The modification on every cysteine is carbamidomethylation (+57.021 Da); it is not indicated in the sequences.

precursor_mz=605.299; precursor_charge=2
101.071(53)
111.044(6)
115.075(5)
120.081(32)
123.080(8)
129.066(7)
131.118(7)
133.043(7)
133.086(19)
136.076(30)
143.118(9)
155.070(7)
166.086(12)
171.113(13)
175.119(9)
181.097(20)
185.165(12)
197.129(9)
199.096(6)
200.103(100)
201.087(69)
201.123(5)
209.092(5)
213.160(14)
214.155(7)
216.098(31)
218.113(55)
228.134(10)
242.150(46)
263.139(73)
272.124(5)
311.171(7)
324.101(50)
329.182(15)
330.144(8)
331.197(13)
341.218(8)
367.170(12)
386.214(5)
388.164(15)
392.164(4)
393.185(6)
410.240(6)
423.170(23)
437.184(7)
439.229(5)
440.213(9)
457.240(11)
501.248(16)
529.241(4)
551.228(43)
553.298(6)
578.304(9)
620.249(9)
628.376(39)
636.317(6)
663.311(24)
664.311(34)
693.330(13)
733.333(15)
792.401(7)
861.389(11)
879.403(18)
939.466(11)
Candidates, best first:
  YCVQLSQIQA (prob. 99%)
Chemical formula: C52H84N14O17S; Theoretical neutral mass: 1208.5860 Da; Explained intensity: 52%; Backbone bonds with an ion: 6 of 9; Source protein: Keratin, type I cytoskeletal 10 (KRT10, P13645); Location: 400-409; Protein's organism: Homo sapiens; Neutral mass: 1208.583 Da; Residues the ladder does not order: Y1-C2, S6-Q7, Q9-A10
Peak identities: 218.113 y2 | 331.197 y3 | 324.101 b2 | 423.170 b3 | 551.228 b4 | 664.311 b5 | 879.403 b7 | 200.103 y2-18 | 201.087 y2-17 | 733.333 b6-18 | 861.389 b7-18 | 636.317 a5 | 311.171 QLS-18 internal | 329.182 QLS internal | 341.218 VQL internal | 388.164 CVQ internal | 457.240 QLSQ internal | 501.248 CVQL internal | 101.071 imm Q | 133.043 imm C(cam) | 136.076 imm Y

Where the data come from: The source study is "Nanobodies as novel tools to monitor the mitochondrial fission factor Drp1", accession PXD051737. Sampled organism(s): Homo sapiens. Experimental condition: strain: U2OS; material: cell lysate pull-down (bound fraction); extract: nanotrap immunoprecipitation. Protease for the digest: trypsin. Note that the instrument was Q Exactive HF. Peaks come from MaxQuant's processed lists, in which most multiply charged fragments are given as 1+.